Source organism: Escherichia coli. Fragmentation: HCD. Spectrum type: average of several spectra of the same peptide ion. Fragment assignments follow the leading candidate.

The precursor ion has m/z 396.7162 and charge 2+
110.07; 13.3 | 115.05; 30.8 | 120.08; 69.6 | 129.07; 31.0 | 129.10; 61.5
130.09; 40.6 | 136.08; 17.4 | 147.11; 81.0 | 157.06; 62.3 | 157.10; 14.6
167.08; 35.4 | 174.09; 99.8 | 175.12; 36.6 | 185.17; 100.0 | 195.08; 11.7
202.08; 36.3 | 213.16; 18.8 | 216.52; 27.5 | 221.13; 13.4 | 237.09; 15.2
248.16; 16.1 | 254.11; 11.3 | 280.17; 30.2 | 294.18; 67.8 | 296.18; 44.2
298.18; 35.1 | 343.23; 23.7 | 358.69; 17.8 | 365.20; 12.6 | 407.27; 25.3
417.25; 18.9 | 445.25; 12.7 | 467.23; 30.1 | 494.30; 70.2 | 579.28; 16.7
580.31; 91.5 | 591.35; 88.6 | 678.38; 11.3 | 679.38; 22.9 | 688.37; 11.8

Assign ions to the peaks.
a2 at 174.09; y5 at 591.35; y1 at 147.11; y4 at 494.30; immonium F at 120.08; y2 at 294.18; y1-H2O at 129.10; y5++ at 296.18; y1-NH3 at 130.09; b2 at 202.08; int PSL at 298.18; int PSL-H2O at 280.17; y3 at 407.27; int PSLF at 445.25; y6 at 678.38

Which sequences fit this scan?
NSPSLFK - 99%